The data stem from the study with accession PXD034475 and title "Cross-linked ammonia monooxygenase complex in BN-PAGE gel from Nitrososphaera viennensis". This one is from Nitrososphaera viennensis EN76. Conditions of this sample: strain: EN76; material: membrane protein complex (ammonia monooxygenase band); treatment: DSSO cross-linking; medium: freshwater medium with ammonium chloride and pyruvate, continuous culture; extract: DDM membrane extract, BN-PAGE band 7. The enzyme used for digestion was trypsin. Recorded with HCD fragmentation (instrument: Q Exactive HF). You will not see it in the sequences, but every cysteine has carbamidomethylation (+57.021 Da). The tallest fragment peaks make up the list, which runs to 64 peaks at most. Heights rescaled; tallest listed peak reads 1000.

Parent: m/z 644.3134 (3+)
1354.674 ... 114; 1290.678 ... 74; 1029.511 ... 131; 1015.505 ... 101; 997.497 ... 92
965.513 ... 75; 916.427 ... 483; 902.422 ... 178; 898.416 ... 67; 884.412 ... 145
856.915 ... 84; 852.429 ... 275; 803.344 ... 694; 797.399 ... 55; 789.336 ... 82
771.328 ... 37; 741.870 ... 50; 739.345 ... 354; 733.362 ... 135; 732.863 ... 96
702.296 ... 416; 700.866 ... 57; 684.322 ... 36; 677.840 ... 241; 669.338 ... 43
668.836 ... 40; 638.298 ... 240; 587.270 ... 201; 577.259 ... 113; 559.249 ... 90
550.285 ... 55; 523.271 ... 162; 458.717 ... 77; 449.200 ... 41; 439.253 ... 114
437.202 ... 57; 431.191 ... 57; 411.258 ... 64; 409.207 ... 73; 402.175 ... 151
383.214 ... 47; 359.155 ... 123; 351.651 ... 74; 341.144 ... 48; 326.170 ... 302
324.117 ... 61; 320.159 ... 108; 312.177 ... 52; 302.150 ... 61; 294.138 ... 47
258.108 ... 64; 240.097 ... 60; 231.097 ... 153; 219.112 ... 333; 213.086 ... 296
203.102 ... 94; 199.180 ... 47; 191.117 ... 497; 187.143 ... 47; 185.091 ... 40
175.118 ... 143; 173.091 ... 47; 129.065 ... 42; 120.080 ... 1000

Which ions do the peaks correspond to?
[(175.12, "y1"), (312.18, "y2"), (383.21, "y3"), (587.27, "y5"), (294.14, "y5++"), (702.30, "y6"), (351.65, "y6++"), (803.34, "y7"), (402.18, "y7++"), (916.43, "y8"), (458.72, "y8++"), (1029.51, "y9"), (1354.67, "y12"), (677.84, "y12++"), (741.87, "y13++"), (856.92, "y15++"), (219.11, "b2"), (320.16, "b3"), (449.20, "b4"), (577.26, "b5"), (789.34, "b7"), (902.42, "b8"), (1015.51, "b9"), (523.27, "y5-CH4SO"), (638.30, "y6-CH4SO"), (739.35, "y7-CH4SO"), (852.43, "y8-CH4SO"), (898.42, "y8-H2O"), (965.51, "y9-CH4SO"), (1290.68, "y12-CH4SO"), (668.84, "y12-H2O++"), (732.86, "y13-H2O++"), (733.36, "y13-NH3++"), (302.15, "b3-H2O"), (431.19, "b4-H2O"), (559.25, "b5-H2O"), (771.33, "b7-H2O"), (884.41, "b8-H2O"), (997.50, "b9-H2O"), (191.12, "a2"), (173.09, "int AT"), (185.09, "int PD-CO"), (203.10, "int TE-CO"), (213.09, "int PD"), (231.10, "int TE"), (240.10, "int EQ-H2O"), (258.11, "int EQ"), (326.17, "int PDL"), (341.14, "int QPD"), (359.16, "int TEQ"), (439.25, "int PDLI"), (120.08, "F immonium"), (669.34, "y12-H2O++ iso1")]

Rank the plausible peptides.
FATEQPDLILTN[Deamidated]GM[Oxidation]AHR
Probability: 99%

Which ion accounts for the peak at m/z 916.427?
That peak, m/z 916.427, is y8: the last 8 residues (LTNGMAHR), charge 1+.